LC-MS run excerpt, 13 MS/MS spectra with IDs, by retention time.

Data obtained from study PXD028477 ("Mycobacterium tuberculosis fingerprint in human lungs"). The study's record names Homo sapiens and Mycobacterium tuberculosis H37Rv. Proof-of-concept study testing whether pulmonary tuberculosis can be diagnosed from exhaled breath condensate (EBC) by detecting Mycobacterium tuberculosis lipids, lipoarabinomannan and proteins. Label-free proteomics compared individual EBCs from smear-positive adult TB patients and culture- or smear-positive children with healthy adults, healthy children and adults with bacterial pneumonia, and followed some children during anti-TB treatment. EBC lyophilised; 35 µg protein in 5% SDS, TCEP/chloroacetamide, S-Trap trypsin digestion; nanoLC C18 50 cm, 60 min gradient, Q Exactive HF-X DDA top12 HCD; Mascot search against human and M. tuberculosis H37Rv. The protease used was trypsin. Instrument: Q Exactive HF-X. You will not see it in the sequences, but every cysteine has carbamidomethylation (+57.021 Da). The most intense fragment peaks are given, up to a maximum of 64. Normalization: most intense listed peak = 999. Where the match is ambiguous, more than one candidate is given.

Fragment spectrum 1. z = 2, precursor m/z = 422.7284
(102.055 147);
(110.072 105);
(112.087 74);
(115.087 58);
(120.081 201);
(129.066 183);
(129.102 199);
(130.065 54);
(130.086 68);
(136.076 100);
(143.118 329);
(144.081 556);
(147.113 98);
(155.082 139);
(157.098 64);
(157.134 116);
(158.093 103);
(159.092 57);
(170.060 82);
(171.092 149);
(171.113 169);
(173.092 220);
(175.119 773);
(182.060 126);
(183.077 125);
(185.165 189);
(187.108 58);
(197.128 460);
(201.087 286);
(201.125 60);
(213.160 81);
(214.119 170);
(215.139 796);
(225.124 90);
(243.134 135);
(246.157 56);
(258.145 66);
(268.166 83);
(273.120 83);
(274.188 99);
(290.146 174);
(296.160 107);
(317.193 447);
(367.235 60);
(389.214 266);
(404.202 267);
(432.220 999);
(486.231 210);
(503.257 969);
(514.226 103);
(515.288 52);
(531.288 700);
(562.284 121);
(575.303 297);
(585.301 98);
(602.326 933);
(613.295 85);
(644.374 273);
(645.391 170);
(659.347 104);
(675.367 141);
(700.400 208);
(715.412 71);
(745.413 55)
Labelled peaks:
y1 175.119
y2 246.157
y3 317.193
y4 432.220
y5 531.288
y6 644.374
y7 715.412
b2 201.087
y1-NH3 158.093
b2-H2O 183.077
b3-H2O 296.160
a1 102.055
a2 173.092
immonium R-NH3 112.087
Best match: EALVDAAR
Match confidence: secure, 99%
Mods: none
Calculated mass: 843.4450 Da
Share of listed intensity explained: 31%

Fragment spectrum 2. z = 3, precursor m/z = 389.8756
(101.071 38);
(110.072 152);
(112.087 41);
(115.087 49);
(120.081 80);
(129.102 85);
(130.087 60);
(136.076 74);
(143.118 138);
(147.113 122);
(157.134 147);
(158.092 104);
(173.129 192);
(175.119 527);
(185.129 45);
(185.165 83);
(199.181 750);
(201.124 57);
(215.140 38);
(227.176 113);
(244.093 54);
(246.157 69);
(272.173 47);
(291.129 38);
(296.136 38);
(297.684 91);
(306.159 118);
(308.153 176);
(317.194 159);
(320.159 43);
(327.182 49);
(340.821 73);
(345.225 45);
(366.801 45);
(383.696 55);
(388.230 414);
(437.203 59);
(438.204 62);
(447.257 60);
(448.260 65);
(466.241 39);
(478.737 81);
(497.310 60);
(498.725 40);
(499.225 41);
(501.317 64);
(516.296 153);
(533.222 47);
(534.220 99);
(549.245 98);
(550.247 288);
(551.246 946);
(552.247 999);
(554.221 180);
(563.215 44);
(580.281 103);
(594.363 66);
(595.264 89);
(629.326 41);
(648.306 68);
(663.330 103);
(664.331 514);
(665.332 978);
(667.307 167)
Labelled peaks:
y1 175.119
y2 246.157
y3 317.194
y4 388.230
y5 501.317
b3 296.136
b5 554.221
b6 667.307
y1-NH3 158.092
immonium H 110.072
immonium R-NH3 112.087
Best match: ASHEELLAAAR
Match confidence: secure, 99%
Mods: none
Calculated mass: 1166.6044 Da
Share of listed intensity explained: 19%

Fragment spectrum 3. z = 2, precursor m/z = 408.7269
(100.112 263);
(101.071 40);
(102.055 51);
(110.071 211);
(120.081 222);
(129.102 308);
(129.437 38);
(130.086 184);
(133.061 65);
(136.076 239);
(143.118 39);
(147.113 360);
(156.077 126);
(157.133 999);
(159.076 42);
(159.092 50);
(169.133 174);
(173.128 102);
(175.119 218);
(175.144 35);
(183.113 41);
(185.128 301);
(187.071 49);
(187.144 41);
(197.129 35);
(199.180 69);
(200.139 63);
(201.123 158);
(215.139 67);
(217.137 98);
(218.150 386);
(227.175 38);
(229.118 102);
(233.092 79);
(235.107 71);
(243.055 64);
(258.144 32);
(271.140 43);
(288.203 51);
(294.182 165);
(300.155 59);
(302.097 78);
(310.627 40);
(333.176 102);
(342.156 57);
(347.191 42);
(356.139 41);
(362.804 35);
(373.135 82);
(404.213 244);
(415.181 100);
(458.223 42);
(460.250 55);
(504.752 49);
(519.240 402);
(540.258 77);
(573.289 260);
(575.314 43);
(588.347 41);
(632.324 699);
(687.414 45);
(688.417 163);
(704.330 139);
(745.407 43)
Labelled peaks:
y1 147.113
y2 218.150
y3 333.176
y4 404.213
y5 519.240
y6 632.324
y7 745.407
b2 185.128
y1-H2O 129.102
y1-NH3 130.086
y2-H2O 200.139
y2-NH3 201.123
a2 157.133
internal DA-CO 159.076
internal DA 187.071
internal LL-CO 199.180
internal LL 227.175
internal LD 229.118
internal LDA 300.155
internal DAD 302.097
internal DADA 373.135
internal LDAD 415.181
Best match: ALLDADAK
Match confidence: secure, 99%
Mods: none
Calculated mass: 815.4389 Da
Share of listed intensity explained: 56%

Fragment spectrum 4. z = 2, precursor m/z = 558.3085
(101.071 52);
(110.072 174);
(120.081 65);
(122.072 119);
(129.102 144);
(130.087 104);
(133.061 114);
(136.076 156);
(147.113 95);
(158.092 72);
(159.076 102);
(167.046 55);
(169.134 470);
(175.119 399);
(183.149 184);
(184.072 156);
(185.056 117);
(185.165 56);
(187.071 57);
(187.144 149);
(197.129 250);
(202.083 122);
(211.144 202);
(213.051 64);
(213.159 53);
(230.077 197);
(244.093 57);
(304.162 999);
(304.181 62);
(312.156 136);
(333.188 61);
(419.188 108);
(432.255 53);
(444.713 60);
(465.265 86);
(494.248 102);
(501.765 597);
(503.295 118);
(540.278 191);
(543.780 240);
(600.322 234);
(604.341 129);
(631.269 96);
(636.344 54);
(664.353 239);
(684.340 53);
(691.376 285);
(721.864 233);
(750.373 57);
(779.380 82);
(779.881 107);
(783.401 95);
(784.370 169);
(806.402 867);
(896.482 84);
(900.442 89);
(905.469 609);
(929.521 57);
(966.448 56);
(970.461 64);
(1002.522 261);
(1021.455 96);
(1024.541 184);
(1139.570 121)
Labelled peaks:
y1 175.119
y3 333.188
y4 432.255
y5 503.295
y6 604.341
y7 691.376
y8 806.402
y9 905.469
y10 1002.522
y10++ 501.765
b2 211.144
y1-NH3 158.092
a2 183.149
internal PVD 312.156
Best match: IPVDSTAVASR
Match confidence: secure, 99%
Mods: none
Calculated mass: 1114.5982 Da
Share of listed intensity explained: 36%

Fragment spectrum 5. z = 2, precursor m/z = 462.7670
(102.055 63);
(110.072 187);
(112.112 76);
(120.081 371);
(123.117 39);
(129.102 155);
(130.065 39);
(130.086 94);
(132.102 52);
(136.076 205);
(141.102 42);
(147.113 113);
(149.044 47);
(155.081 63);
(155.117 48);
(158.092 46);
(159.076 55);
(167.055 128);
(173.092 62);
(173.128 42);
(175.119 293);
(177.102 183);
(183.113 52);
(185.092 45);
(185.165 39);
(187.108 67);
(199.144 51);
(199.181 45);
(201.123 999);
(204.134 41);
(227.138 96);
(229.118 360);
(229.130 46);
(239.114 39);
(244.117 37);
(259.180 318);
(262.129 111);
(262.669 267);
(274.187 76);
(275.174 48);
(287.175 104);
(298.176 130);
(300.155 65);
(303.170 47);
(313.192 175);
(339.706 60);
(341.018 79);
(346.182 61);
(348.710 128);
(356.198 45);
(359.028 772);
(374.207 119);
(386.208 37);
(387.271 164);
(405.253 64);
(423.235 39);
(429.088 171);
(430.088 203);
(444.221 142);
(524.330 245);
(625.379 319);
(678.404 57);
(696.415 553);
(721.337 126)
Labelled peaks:
y1 175.119
y2 274.187
y3 387.271
y4 524.330
y4++ 262.669
y5 625.379
y5++ 313.192
y6 696.415
y6++ 348.710
y7++ 405.253
b2 229.118
b3 300.155
y1-NH3 158.092
y6-H2O 678.404
y6-H2O++ 339.706
a2 201.123
internal AT-H2O 155.081
internal AT 173.092
internal TH 239.114
internal LATH 423.235
immonium H 110.072
Best match: DLATHLVR
Match confidence: secure, 99%
Mods: none
Calculated mass: 923.5189 Da
Share of listed intensity explained: 47%

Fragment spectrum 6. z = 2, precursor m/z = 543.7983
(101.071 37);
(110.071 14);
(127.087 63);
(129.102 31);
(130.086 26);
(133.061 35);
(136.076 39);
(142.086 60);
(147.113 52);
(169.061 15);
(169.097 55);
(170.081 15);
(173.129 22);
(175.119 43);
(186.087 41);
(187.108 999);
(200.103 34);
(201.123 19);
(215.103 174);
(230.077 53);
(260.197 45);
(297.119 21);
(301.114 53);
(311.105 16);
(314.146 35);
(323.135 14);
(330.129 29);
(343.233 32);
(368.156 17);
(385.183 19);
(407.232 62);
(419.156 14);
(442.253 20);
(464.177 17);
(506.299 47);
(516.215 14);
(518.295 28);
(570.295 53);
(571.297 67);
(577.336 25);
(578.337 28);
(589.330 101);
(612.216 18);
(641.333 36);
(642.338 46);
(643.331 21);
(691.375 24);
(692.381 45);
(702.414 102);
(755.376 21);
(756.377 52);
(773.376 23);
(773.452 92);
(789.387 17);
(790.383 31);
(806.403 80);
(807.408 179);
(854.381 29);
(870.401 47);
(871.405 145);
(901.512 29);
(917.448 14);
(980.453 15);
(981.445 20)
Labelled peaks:
y1 175.119
y4 518.295
y5 589.330
y6 702.414
y7 773.452
y8 901.512
b2 186.087
b3 314.146
b4 385.183
y8-H2O++ 442.253
b2-NH3 169.061
b3-NH3 297.119
b4-NH3 368.156
immonium Q 101.071
Best match: ANQAIATLER
Match confidence: secure, 99%
Mods: none
Calculated mass: 1085.5829 Da
Share of listed intensity explained: 16%
Likely interfering peptide: DVDNAYM(ox)IK (2+, m/z 542.75): y1 147.113, b2 215.103, y2 260.197, b3 330.129, y3 407.232, y4 570.295, y5 641.333, y6 755.376, y7 870.401

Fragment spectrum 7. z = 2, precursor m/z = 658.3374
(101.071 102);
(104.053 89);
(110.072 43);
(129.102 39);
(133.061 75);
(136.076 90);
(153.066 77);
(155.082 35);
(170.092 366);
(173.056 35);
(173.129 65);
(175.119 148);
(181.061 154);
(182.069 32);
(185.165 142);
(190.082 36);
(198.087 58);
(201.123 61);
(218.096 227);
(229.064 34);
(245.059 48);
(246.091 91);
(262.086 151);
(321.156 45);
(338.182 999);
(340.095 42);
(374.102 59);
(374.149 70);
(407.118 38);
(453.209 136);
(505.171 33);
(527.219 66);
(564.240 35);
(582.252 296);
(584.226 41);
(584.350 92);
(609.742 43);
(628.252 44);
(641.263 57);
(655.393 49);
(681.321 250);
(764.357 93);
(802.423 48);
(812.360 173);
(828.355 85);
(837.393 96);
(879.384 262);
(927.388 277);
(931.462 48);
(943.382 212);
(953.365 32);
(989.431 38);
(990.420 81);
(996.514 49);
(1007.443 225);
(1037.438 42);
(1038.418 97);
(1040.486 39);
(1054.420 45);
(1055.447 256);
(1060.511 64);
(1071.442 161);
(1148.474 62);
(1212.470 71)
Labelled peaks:
y1 175.119
y5 584.350
y6 655.393
y7 802.423
y8 931.462
y9 1060.511
y9-CH4SO 996.514
immonium Q 101.071
immonium M 104.053
Best match: AAIEEM(ox)APQLAR
Match confidence: probable, 90%
Mods: oxidation on M6
Calculated mass: 1314.6602 Da
Share of listed intensity explained: 10%
Likely interfering peptide: NMQDM(ox)VEDYR (2+, m/z 658.76): b2 246.091, y2 338.182, b3 374.149, y3 453.209, y4 582.252, y5 681.321, y6 828.355, y7 943.382, y8 1071.442

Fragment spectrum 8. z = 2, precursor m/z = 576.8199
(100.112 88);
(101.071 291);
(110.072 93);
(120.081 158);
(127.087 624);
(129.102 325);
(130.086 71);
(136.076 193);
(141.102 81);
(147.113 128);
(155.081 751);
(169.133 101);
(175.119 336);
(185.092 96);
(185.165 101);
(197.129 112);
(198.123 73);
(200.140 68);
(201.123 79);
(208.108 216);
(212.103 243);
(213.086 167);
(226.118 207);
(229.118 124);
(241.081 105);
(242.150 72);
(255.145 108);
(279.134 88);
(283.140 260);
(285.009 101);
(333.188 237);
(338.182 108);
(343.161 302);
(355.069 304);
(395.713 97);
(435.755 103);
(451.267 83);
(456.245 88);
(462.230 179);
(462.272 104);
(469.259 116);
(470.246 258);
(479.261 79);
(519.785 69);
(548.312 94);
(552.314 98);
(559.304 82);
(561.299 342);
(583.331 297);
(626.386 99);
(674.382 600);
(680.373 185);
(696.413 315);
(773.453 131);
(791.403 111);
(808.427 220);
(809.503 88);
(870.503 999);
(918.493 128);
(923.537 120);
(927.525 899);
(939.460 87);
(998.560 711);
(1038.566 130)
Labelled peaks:
y1 175.119
y3 333.188
y4 462.230
y5 561.299
y6 674.382
y7 773.453
y8 870.503
y8++ 435.755
y9 927.525
y10 998.560
y11++ 548.312
b2 155.081
b3 226.118
b4 283.140
b6 479.261
b3-H2O 208.108
a2 127.087
a3 198.123
a4 255.145
a6 451.267
internal PV-CO 169.133
internal PV 197.129
internal VE-CO 201.123
internal VE 229.118
Best match: GPAGPVLVEASR
Match confidence: secure, 99%
Mods: none
Calculated mass: 1151.6299 Da
Share of listed intensity explained: 56%

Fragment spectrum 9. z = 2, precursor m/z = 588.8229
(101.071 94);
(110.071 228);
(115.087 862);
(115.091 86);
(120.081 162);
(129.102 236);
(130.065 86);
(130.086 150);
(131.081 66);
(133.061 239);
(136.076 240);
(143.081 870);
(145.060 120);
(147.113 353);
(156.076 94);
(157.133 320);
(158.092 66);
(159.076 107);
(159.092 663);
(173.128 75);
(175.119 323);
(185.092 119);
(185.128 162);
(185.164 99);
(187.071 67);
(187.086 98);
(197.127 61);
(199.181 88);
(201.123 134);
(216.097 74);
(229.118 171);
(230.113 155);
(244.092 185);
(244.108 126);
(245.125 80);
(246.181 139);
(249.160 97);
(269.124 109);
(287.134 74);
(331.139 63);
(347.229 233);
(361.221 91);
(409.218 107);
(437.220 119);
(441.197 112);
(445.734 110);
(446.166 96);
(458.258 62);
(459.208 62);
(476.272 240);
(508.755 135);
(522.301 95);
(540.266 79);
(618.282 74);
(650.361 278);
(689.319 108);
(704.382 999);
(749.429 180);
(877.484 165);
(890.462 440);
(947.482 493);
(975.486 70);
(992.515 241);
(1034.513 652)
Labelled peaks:
y1 175.119
y3 409.218
y4 522.301
y5 650.361
y6 749.429
y7 877.484
y8 992.515
b2 185.128
y1-NH3 158.092
y8-NH3 975.486
a2 157.133
immonium Q 101.071
immonium Y 136.076
Best match: ALDQVQLAYR
Match confidence: secure, 99%
Mods: none
Calculated mass: 1175.6299 Da
Share of listed intensity explained: 18%
Likely interfering peptide: AASGWDIETVK (2+, m/z 588.80): b2 143.081, y1 147.113, b3 230.113, y2 246.181, b4 287.134, y3 347.229, y4 476.272, y6 704.382, y7 890.462, y8 947.482, y9 1034.513

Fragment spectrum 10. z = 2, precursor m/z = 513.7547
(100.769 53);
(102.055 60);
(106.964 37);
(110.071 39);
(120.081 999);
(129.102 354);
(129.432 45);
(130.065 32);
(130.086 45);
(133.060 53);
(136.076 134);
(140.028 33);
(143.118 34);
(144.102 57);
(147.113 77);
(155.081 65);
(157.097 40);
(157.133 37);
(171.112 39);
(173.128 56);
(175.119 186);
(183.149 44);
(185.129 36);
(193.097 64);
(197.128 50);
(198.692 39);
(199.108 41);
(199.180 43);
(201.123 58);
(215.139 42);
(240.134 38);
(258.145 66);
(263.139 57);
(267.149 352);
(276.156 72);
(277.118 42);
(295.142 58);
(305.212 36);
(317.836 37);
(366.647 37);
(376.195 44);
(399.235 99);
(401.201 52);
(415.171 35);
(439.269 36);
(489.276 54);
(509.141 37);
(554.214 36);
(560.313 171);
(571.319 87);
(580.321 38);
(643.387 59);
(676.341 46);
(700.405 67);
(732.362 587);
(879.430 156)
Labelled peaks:
y1 175.119
y3 376.195
y4 489.276
y5 560.313
y7 732.362
y8 879.430
b2 295.142
a2 267.149
internal AL-CO 157.133
internal LS-CO 173.128
internal AL 185.129
internal LS 201.123
immonium F 120.081
Best match: FFGDALSNR
Match confidence: secure, 99%
Mods: none
Calculated mass: 1025.4930 Da
Share of listed intensity explained: 53%

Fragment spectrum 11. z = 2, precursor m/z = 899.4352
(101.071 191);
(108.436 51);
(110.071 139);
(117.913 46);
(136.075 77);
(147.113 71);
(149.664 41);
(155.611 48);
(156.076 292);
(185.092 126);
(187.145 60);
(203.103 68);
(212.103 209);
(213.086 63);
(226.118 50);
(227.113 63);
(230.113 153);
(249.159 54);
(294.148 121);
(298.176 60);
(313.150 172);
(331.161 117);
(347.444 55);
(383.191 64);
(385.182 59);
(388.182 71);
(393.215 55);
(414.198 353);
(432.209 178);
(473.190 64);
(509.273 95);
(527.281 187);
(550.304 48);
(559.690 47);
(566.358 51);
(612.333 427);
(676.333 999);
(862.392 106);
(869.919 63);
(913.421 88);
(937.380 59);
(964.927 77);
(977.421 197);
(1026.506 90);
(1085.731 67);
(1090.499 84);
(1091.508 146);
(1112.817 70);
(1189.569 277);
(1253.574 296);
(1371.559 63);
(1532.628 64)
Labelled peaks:
y1 147.113
y2 294.148
y3 393.215
y6 676.333
y8 862.392
y9 977.421
y10 1090.499
y11 1253.574
b2 203.103
b3 331.161
b4 432.209
y6-CH4SO 612.333
y9-CH4SO 913.421
y10-CH4SO 1026.506
y11-CH4SO 1189.569
b2-H2O 185.092
b3-H2O 313.150
b4-H2O 414.198
b5-H2O 527.281
internal TQ-H2O 212.103
internal DP 213.086
internal TQ 230.113
internal PGEV 383.191
immonium Q 101.071
immonium Y 136.075
Best match: TTQTIYIDADPGEVM(ox)K
Match confidence: secure, 99%
Mods: oxidation on M15
Calculated mass: 1796.8502 Da
Share of listed intensity explained: 70%

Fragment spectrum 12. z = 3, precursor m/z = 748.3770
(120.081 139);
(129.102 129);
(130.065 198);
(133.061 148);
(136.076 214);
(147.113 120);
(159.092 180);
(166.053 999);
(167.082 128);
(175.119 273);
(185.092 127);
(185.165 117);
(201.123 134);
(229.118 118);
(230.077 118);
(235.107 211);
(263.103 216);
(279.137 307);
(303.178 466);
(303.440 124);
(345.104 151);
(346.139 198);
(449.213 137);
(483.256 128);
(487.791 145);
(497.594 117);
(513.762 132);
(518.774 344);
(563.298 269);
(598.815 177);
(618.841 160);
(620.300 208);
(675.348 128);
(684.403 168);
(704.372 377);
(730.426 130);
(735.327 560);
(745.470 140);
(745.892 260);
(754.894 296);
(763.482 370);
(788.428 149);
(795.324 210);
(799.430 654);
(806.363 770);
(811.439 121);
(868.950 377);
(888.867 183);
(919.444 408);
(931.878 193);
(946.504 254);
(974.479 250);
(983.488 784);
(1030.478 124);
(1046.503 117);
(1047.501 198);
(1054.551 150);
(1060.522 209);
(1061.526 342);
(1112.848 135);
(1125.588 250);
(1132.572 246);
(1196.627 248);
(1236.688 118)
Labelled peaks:
y1 175.119
y2 303.178
y5 620.300
y6 735.327
y7 806.363
y8 919.444
y9 1047.501
b6 684.403
b7 799.430
b10 1054.551
b11 1125.588
b11++ 563.298
b12 1196.627
b12++ 598.815
y9-NH3 1030.478
b9-H2O++ 483.256
b10-H2O++ 518.774
Best match: SRLEVVDPSAAAQLADTTDQR
Match confidence: secure, 99%
Mods: none
Calculated mass: 2242.1190 Da
Share of listed intensity explained: 35%

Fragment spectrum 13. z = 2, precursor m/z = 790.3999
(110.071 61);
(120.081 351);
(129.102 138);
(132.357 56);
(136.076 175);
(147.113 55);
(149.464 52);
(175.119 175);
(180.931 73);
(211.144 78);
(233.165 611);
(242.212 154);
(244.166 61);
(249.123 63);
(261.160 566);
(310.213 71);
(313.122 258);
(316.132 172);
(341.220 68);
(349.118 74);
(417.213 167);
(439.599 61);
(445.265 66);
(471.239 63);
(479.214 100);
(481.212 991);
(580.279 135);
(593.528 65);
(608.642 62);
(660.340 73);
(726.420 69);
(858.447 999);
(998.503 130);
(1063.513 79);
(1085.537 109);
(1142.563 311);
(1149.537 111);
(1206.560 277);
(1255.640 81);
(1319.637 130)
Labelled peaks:
y1 175.119
y5 660.340
y7 858.447
y10 1149.537
y11 1206.560
y12 1319.637
b2 261.160
y9-CH4SO 998.503
y10-CH4SO 1085.537
y11-CH4SO 1142.563
y12-CH4SO 1255.640
a2 233.165
internal WE 316.132
internal GSGM(ox) 349.118
immonium F 120.081
Best match: LFIGSGM(ox)PTGLWER
Match confidence: probable, 90%
Mods: oxidation on M7
Calculated mass: 1578.7864 Da
Share of listed intensity explained: 56%